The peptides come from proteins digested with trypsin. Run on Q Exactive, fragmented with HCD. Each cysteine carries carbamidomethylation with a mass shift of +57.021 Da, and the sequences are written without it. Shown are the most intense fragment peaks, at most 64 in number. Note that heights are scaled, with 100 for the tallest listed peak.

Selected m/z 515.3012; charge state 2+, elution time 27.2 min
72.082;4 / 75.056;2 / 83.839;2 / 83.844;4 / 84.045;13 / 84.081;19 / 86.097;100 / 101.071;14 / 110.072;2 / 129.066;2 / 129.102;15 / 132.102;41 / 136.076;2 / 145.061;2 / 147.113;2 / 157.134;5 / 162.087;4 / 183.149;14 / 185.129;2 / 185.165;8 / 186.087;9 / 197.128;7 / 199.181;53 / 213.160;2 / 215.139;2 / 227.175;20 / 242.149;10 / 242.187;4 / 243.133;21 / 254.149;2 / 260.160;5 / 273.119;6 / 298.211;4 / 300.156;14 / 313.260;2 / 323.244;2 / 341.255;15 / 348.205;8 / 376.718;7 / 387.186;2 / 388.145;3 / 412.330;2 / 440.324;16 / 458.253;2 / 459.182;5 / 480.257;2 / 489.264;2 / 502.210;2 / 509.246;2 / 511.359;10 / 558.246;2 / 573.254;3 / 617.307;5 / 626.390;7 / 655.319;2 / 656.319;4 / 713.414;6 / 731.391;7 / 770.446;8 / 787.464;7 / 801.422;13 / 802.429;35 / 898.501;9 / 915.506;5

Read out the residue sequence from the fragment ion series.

Neutral mass 1028.588 Da (precursor m/z 515.3012, 2+).

From a start of one proton (1.007), the b ions read from the N-terminal end:
b2 242.187: +241.180 = possibly K + L/I
b3 341.255: +99.068 = V
b4 440.324: +99.069 = V
b5 511.359: +71.035 = A
b6 626.390: +115.031 = D
b7 713.414: +87.024 = S
b8 770.446: +57.032 = G
b9 898.501: +128.055 = Q
End of the b ladder to MH+ - H2O: 113.08 = L/I

That gives [241.180 Da]VVADSGQL; these steps do not settle the rest. Mass does not tell L from I, so L stands for either.

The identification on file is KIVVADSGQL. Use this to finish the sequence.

KI weighs 241.179, for the gap of 241.180.
Calculated mass 1028.587 Da; observed 1028.588 Da.

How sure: near certain, 99%
Assignments: 132.102: y1 | 260.160: y2 | 242.187: b2 | 341.255: b3 | 440.324: b4 | 511.359: b5 | 626.390: b6 | 713.414: b7 | 770.446: b8 | 898.501: b9 | 242.149: y2-H2O | 243.133: y2-NH3 | 300.156: y3-NH3 | 387.186: y4-NH3 | 502.210: y5-NH3 | 573.254: y6-NH3 | 323.244: b3-H2O | 348.205: b7-H2O++ | 376.718: b8-H2O++ | 313.260: a3 | 412.330: a4 | 145.061: int. SG | 185.165: int. IV-CO | 186.087: int. GQ | 213.160: int. IV | 273.119: int. SGQ | 388.145: int. DSGQ | 72.082: immonium V | 84.045: immonium Q-NH3 | 84.081: immonium K-NH3 | 86.097: immonium L/I | 101.071: immonium Q